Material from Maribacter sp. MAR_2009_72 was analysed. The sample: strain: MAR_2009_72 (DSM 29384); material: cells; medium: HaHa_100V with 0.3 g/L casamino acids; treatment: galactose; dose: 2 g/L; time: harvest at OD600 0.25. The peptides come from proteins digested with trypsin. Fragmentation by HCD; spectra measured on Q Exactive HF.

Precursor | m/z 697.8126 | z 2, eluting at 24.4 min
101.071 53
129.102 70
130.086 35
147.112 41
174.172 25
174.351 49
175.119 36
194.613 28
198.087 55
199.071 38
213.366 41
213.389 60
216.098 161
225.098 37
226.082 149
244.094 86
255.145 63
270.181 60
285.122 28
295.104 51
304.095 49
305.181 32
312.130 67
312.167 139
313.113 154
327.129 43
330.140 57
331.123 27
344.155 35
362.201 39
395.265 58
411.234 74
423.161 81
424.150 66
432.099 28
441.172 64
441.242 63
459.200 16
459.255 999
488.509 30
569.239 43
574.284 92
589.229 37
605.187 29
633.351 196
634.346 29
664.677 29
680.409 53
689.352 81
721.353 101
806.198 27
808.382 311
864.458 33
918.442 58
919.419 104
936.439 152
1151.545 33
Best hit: ENSQQSFDPGGTK - 0.99
Modifications: none
Formula: C57H87N17O24
Mass error: -0.2 ppm
Precursor neutral mass: 1393.611 Da
Fragment ions: {"147.11": "y1", "305.18": "y3", "362.20": "y4", "459.26": "y5", "574.28": "y6", "721.35": "y7", "808.38": "y8", "936.44": "y9", "1151.55": "y11", "244.09": "b2", "331.12": "b3", "129.10": "y1-H2O", "130.09": "y1-NH3", "441.24": "y5-H2O", "918.44": "y9-H2O", "919.42": "y9-NH3", "226.08": "b2-H2O", "313.11": "b3-H2O", "441.17": "b4-H2O", "569.24": "b5-H2O", "216.10": "a2", "312.13": "internal-NSQ-H2O", "327.13": "internal-DPGG", "330.14": "internal-NSQ", "344.16": "internal-SQQ", "101.07": "imm(Q)"}